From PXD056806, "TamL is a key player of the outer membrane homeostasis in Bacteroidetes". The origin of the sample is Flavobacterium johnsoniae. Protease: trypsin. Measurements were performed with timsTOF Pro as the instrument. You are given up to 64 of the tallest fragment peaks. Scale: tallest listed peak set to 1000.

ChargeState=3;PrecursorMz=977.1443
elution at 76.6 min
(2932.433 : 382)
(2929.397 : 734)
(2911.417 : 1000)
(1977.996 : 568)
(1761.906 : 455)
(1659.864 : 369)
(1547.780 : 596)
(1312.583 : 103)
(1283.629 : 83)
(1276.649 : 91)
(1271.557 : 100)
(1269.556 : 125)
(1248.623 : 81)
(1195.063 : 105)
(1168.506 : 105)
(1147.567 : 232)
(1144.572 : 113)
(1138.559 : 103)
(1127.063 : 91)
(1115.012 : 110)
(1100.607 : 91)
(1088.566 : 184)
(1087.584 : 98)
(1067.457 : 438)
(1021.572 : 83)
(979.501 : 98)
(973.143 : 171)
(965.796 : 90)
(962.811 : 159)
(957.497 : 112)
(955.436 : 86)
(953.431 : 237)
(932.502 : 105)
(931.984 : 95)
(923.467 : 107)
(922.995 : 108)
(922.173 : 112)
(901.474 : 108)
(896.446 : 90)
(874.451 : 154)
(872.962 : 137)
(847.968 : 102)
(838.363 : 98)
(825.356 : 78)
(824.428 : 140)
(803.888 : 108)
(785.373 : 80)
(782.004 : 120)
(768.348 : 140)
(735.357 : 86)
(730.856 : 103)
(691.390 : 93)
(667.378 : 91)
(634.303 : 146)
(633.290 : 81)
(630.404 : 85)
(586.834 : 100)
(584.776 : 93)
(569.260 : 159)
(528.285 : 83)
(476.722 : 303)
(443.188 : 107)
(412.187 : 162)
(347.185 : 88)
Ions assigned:
  768.348 y6
  476.722 y8^2
  1067.457 y9
  1168.506 y10
  1269.556 y11
  1087.584 b10
  1547.780 b14
  1761.906 b16
  931.984 b17^2
  1977.996 b18
  1283.629 b23^2
  838.363 y7-17
  412.187 b4-18
  923.467 b17-17^2
  2929.397 precursor
  528.285 PVPFS internal
Leading candidate: INSDLGYKPVPFSELTTDPSFWAGC[Carbamidomethyl]K 0.90
Modifications: carbamidomethylation on C25 | Explained intensity: 38% | Cleavages seen: 8 of 25 | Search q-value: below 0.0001 | From protein: N-acetylglutamate synthase, GNAT family (SAMN05444388_104144, A0A1M5MEA8) | Position in protein: 124-149 | Organism: Flavobacterium johnsoniae | Observed mass: 2928.411 Da